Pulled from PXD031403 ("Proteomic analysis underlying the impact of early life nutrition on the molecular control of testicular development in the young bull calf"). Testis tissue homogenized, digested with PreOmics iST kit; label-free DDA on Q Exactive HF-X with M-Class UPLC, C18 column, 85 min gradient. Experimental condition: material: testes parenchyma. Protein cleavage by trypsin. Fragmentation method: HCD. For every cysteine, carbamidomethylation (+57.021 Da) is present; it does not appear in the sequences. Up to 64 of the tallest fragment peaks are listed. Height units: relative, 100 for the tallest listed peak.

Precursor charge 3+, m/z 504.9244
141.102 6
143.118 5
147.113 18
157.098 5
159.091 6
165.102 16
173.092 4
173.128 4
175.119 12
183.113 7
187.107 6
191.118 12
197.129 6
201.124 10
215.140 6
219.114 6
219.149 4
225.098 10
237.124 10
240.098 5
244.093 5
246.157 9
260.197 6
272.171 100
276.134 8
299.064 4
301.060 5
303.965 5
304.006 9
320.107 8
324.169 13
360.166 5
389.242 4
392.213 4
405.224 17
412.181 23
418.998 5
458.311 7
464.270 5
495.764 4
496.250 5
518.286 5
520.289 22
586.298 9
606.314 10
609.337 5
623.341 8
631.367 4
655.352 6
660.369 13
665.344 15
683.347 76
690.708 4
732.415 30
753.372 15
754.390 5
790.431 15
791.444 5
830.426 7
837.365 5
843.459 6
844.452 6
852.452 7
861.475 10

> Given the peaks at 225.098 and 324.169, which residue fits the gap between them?
The two peaks differ by 99.071; this matches valine (V), residue mass 99.068.

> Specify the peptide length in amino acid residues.
Number of residues: 13.

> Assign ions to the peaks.
m/z 175.12: y1
m/z 272.17: y2
m/z 586.30: y5
m/z 225.10: b2
m/z 324.17: b3
m/z 520.29: b5
m/z 683.35: b6
m/z 830.43: b7
m/z 665.34: b6-H2O
m/z 412.18: internal-PAQD

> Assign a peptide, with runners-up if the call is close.
HSVPVYFPAQDPR (confident, 99%)